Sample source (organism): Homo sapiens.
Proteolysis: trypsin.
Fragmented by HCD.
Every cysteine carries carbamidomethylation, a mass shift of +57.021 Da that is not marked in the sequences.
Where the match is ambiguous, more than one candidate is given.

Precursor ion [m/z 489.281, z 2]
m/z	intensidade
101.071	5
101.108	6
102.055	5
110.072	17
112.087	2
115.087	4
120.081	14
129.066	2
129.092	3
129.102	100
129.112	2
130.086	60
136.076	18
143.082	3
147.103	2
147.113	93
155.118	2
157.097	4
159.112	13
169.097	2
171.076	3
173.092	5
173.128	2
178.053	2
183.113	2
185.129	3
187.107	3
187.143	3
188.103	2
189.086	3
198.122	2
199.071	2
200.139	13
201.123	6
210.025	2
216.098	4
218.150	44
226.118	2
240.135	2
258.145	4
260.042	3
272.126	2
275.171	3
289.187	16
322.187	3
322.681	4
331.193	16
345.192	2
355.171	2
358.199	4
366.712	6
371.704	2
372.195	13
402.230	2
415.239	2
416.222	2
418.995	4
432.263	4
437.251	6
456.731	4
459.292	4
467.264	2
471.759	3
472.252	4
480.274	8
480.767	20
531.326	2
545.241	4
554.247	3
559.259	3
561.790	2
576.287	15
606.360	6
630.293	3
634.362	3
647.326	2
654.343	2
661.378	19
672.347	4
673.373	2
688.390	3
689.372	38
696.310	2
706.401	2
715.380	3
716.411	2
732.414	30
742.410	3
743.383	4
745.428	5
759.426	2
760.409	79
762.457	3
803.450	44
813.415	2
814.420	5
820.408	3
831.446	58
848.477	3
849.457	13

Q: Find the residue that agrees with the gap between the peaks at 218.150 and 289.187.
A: Peak-to-peak difference 71.037; matches alanine (A), residue mass 71.037.

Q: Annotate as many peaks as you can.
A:
- 101.11: K immonium
- 112.09: R-NH3 immonium
- 115.09: internal-AA-CO
- 120.08: F immonium
- 129.10: y_1-H2O
- 129.11: R immonium
- 130.09: y_1-NH3
- 143.08: internal-AA
- 147.11: y_1
- 185.13: internal-IA
- 188.10: a_2
- 199.07: b_2-NH3
- 200.14: y_2-H2O
- 201.12: y_2-NH3
- 216.10: b_2
- 218.15: y_2
- 289.19: y_3
- 345.19: b_6++
- 355.17: b_3-NH3
- 371.70: b_7-H2O++
- 372.20: b_3
- 432.26: y_8++
- 459.29: y_5
- 480.27: prec-H2O++
- 480.77: prec-NH3++
- 559.26: b_5-NH3
- 576.29: b_5
- 606.36: y_6
- 661.38: a_6
- 672.35: b_6-NH3
- 689.37: b_6
- 732.41: a_7
- 743.38: b_7-NH3
- 745.43: y_7-NH3
- 760.41: b_7
- 762.46: y_7
- 803.45: a_8
- 814.42: b_8-NH3
- 831.45: b_8

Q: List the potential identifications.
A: NTRFGIAAK
Confidence in the match: 0.99

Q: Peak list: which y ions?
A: y1, y2, y3, y5, y6, y7 and y8.

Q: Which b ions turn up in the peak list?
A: b2, b3, b5, b6, b7 and b8.

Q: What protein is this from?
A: Non-selective voltage-gated ion channel VDAC1 (VDAC1, P21796), residues 216 to 224; number of other genes with the same peptide: 1.